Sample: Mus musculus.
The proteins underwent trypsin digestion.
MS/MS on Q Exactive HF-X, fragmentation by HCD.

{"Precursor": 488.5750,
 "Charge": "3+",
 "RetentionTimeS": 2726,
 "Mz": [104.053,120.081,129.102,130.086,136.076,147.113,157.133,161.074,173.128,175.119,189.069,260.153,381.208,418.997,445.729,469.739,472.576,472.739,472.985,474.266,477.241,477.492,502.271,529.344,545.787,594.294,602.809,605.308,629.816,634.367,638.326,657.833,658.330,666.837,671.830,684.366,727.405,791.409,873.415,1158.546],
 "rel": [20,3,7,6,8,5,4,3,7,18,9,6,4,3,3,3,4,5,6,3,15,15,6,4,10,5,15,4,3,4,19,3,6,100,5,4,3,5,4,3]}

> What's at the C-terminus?
Arginine, written R.

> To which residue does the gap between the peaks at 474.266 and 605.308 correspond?
They sit 131.042 apart, and that matches methionine (M) (residue mass 131.040).

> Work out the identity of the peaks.
y1 +R at 175.119; y4 +GLE at 474.266; y5 +M at 605.308; y6(2+) +R at 381.208; y7(2+) +E at 445.729; y8(2+) +L at 502.271; y9(2+) +S at 545.787; y10(2+) +N at 602.809; y11(2+) +A at 638.326; y12(2+) +G at 666.837; b2 +MG at 189.069; y10-NH3(2+) at 594.294; y11-NH3(2+) at 629.816; y12-H2O(2+) at 657.833; y12-NH3(2+) at 658.330; a2 at 161.074; imm. M at 104.053

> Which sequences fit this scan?
MGANSLERMGLER [high]

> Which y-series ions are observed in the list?
y1, y4, y5, y6, y7, y8, y9, y10, y11 and y12.